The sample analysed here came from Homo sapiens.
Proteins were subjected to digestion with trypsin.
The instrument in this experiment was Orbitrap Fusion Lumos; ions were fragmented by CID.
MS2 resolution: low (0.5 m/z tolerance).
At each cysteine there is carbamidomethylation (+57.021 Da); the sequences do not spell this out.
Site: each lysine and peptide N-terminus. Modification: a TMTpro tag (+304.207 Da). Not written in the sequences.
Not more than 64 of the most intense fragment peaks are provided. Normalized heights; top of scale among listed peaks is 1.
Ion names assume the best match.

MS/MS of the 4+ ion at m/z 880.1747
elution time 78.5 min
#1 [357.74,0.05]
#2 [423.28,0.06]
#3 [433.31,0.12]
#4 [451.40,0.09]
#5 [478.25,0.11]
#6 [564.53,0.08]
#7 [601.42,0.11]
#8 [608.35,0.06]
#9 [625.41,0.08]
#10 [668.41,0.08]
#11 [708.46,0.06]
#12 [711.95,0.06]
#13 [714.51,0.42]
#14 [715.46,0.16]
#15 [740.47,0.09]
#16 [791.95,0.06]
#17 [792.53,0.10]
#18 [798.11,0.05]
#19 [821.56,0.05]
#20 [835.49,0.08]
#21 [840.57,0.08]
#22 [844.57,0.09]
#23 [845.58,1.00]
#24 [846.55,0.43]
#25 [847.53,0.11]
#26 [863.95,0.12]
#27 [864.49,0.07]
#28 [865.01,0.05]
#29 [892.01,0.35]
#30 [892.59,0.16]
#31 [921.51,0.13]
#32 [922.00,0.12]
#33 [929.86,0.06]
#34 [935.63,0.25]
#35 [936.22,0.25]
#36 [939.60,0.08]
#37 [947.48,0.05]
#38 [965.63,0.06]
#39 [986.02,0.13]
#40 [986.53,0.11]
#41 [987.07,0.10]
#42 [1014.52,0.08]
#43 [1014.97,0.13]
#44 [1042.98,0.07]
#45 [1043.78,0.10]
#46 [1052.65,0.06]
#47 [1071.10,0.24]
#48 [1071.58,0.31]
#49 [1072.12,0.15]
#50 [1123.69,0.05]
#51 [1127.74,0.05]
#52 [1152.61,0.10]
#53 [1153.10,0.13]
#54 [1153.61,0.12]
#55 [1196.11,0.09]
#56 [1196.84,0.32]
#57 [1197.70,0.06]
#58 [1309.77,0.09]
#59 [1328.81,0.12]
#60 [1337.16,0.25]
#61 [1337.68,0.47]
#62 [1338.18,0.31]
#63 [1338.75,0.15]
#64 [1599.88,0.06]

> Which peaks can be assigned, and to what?
mz,ion
478.25,y(4)+
625.41,y(5)+
740.47,y(6)+
668.41,y(8)++
711.95,y(9)++
835.49,y(11)++
863.95,y(12)++
921.51,y(13)++
986.02,y(14)++
1071.10,y(16)++
1152.61,y(17)++
1196.11,y(18)++
840.57,y(19)+++
1337.16,y(21)++
892.01,y(21)+++
935.63,y(22)+++
433.31,b(1)+
601.42,b(3)+
714.51,b(4)+
357.74,b(4)++
845.58,b(5)+
423.28,b(5)++
1127.74,b(8)+
564.53,b(8)++
608.35,y(5)-NH3+
715.46,b(4)+ M+1
846.55,b(5)+ M+1

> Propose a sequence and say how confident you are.
QPAIMPGQSYGLEDGSCSYKDFSESR - very high